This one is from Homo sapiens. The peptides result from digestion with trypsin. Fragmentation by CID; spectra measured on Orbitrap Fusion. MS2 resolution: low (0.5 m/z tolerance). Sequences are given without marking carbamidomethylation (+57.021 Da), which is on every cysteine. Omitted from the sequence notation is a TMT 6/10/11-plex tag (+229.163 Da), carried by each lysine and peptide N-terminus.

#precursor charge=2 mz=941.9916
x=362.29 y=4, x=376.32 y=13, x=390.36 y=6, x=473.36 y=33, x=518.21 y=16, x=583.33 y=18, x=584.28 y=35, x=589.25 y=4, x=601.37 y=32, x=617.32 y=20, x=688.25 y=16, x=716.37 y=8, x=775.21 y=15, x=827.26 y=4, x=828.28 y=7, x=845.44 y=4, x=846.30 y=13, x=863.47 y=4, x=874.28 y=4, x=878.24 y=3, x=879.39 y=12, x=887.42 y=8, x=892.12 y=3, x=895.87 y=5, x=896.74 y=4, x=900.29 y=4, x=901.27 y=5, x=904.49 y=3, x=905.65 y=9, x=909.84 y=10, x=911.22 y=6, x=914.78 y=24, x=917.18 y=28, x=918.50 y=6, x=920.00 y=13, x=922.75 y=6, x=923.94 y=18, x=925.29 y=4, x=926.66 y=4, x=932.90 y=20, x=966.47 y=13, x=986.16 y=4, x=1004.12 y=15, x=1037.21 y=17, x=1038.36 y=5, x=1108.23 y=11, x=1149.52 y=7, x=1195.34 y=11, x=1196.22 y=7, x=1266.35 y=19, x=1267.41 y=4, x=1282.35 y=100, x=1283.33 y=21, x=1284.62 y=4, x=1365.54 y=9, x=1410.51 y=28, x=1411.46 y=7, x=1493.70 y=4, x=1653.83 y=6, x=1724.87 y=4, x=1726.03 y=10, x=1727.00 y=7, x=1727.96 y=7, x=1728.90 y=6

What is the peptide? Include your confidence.
1. CQVASAASYDQPK - 0.99

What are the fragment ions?
- 1282.35: b(10)
- 584.28: y(3)-NH3
- 473.36: y(2)
- 601.37: y(3)
- 917.18: b(7)
- 1410.51: b(11)
- 1283.33: b(10) isotope
- 617.32: b(3)
- 932.90: parent-H2O 2+
- 1266.35: y(10)
- 583.33: y(3)-H2O
- 1037.21: y(7)
- 518.21: b(2)
- 688.25: b(4)
- 775.21: b(5)
- 966.47: y(6)
- 376.32: y(1)
- 846.30: b(6)
- 879.39: y(5)
- 1108.23: y(8)
- 1195.34: y(9)
- 1365.54: y(11)
- 716.37: y(4)
- 1196.22: y(9) isotope
- 1411.46: b(11) isotope
- 828.28: b(6)-H2O
- 1149.52: b(9)-H2O
- 1038.36: y(7) isotope
- 589.25: a(3)
- 900.29: b(7)-NH3
- 1493.70: y(12)
- 1267.41: y(10) isotope